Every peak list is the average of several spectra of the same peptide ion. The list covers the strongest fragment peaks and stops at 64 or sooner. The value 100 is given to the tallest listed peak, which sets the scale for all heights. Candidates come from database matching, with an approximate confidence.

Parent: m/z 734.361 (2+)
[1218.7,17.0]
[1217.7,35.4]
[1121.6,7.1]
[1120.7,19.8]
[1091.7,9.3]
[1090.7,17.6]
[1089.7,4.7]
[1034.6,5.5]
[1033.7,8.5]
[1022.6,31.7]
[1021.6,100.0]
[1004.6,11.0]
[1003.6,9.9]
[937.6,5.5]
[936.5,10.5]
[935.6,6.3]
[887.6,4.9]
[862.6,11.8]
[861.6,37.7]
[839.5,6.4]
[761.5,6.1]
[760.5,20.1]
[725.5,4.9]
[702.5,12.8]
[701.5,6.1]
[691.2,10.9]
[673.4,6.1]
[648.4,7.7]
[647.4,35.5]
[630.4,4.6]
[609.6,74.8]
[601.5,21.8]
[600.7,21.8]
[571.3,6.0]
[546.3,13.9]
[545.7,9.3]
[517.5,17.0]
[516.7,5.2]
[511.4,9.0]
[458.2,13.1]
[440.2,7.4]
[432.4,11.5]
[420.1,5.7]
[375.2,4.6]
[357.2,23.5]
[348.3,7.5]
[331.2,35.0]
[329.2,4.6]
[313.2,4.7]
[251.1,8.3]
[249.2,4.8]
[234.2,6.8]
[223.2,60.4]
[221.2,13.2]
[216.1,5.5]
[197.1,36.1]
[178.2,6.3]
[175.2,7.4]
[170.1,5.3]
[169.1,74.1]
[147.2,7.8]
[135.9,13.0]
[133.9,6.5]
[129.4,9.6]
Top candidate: SYPVC(cam)TITNTPSK
Confidence: 99%
PTMs: carbamidomethylation on C5
Formula: C63H102N16O22S
Explained intensity: 59%
Order not fixed by the main ion series: P11-S12
Marked peaks: y1 (147.2), y2-H2O (216.1), a2 (223.2), b2 (251.1), y3-H2O (313.2), y3 (331.2), b3 (348.3), y4 (432.4), y9++ (511.4), y5 (546.3), y11++ (609.6), y6-NH3 (630.4), y6 (647.4), y6 M+1 (648.4), y12++ (691.2), precursor-H2O++ (725.5), y7 (760.5), y7 M+1 (761.5), y8 (861.6), y8 M+1 (862.6), y9-H2O (1003.6), y9-NH3 (1004.6), y9 (1021.6), y9 M+1 (1022.6), y10 (1120.7), y10 M+1 (1121.6), y11 (1217.7), y11 M+1 (1218.7)

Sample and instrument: The origin of the sample is Zea mays. Fragmented using HCD. The fragment scans are low resolution (about ±0.5 m/z).